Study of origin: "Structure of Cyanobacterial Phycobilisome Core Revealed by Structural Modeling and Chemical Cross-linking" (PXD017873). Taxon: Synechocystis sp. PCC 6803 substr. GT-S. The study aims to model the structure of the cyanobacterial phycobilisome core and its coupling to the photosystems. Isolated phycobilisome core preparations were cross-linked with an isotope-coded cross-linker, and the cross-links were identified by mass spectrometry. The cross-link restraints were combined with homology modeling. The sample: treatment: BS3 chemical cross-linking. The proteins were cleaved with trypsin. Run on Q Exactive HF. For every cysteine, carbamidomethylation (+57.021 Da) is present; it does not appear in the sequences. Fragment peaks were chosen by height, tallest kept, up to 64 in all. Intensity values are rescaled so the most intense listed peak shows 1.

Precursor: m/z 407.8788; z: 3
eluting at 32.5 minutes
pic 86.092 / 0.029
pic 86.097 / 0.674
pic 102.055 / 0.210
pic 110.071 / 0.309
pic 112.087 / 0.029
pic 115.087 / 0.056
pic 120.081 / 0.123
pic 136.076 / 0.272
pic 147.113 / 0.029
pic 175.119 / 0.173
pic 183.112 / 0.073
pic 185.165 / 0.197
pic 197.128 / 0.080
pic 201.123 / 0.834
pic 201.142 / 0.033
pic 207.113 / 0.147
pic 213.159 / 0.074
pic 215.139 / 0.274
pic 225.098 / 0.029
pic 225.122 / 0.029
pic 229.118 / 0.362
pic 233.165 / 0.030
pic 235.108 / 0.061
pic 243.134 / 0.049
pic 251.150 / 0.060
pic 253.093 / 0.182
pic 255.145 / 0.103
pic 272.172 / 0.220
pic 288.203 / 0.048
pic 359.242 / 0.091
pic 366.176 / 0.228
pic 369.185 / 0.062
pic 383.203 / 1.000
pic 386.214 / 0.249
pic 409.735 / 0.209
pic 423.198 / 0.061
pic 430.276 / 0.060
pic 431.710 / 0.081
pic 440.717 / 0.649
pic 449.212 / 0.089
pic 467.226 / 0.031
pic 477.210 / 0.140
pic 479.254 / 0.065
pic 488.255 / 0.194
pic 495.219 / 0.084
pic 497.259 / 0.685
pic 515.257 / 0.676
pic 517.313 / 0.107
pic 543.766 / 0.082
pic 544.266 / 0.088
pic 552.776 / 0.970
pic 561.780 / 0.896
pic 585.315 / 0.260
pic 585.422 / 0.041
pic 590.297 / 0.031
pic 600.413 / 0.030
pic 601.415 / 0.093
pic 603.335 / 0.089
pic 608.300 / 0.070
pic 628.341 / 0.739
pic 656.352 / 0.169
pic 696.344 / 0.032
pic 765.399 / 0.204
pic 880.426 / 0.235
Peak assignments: 175.119 (y1), 272.172 (y2), 386.214 (y3), 515.257 (y4), 628.341 (y5), 765.399 (y6), 383.203 (y6(2+)), 880.426 (y7), 440.717 (y7(2+)), 497.259 (y8(2+)), 561.780 (y9(2+)), 229.118 (b2), 255.145 (y2-17), 369.185 (y3-17), 431.710 (y7-18(2+)), 488.255 (y8-18(2+)), 552.776 (y9-18(2+)), 201.123 (a2), 215.139 (internal-EI-28), 225.098 (internal-DH-28), 225.122 (internal-EI-18), 243.134 (internal-EI), 251.150 (internal-HL), 253.093 (internal-DH), 366.176 (internal-IDH), 495.219 (internal-EIDH), 86.097 (Imm-L/I), 102.055 (Imm-E), 110.071 (Imm-H), 112.087 (Imm-R-17)
Rank 1: VEIDHLENPR
Probability correct: 99%
Mods: none
Elemental formula: C52H84N16O18
Calculated mass: 1220.6149 Da
Mass error: -0.3 ppm
Explained intensity: 77%
Backbone bonds with an ion: 9 of 9
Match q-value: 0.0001
From protein: Sulfolipid biosynthesis protein SqdB (sqdB, P73128)
Protein positions: 317-326
Precursor neutral mass: 1220.615 Da